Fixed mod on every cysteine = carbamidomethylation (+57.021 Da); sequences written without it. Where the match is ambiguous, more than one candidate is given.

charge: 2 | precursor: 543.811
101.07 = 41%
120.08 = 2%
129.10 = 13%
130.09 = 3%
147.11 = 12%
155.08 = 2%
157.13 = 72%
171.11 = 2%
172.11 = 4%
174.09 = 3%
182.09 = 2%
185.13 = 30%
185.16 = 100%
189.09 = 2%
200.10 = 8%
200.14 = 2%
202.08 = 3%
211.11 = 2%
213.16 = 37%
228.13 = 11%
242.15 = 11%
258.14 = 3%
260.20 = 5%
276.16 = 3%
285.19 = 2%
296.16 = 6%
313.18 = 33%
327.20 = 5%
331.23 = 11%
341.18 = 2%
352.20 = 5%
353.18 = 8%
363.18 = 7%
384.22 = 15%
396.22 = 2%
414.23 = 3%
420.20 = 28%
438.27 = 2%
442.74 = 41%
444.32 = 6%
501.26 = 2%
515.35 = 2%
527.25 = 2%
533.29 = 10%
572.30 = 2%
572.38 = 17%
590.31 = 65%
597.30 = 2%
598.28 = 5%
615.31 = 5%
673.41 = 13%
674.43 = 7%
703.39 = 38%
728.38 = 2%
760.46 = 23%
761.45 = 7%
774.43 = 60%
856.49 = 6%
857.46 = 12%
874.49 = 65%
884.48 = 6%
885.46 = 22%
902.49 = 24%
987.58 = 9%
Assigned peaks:
y(1) +K 147.11
y(2) +E 276.16
y(3) +S 363.18
y(4) +G 420.20
y(5) +L 533.29
y(6) +G 590.31
y(7) +L 703.39
y(7)++ 352.20
y(8) +A 774.43
y(9) +Q 902.49
b(2) +AL 185.13
b(3) +Q 313.18
b(4) +A 384.22
y(1)-H2O 129.10
y(1)-NH3 130.09
y(2)-H2O 258.14
y(6)-H2O 572.30
y(9)-H2O 884.48
y(9)-NH3 885.46
y(9)-H2O++ 442.74
b(3)-NH3 296.16
a(2) 157.13
a(3) 285.19
internal-LG 171.11
internal-QA-CO 172.11
internal-QA 200.10
internal-GLG 228.13
internal-LQ 242.15
immonium Q 101.07
Match: ALQALGLGSEK - confident
Modifications: none; Bond coverage: 9 of 10; Protein match: Negative regulator of genetic competence ClpC/MecB (clpC, P37571); Position in protein: 49-59; Neutral mass: 1085.607 Da; Order taken from the database: A1-L2
Further peaks fit a co-eluting peptide: VLNSTGALALK (2+, m/z 543.83): b(2) 213.16, b(3) 327.20, y(3) 331.23, b(4) 414.23, y(4) 444.32, y(5) 515.35, y(7) 673.41

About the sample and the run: Sample from Bacillus subtilis. Cell pellets lysed in urea/CTAB buffer, proteins embedded in photopolymerised polyacrylamide plugs, reduced, alkylated, in-gel trypsin digestion; nanoLC C18 (nanoACQUITY) coupled to Q Exactive Plus, positive mode, top-10 data-dependent HCD. The sample: strain: NCIB3610. The proteins had been digested by trypsin.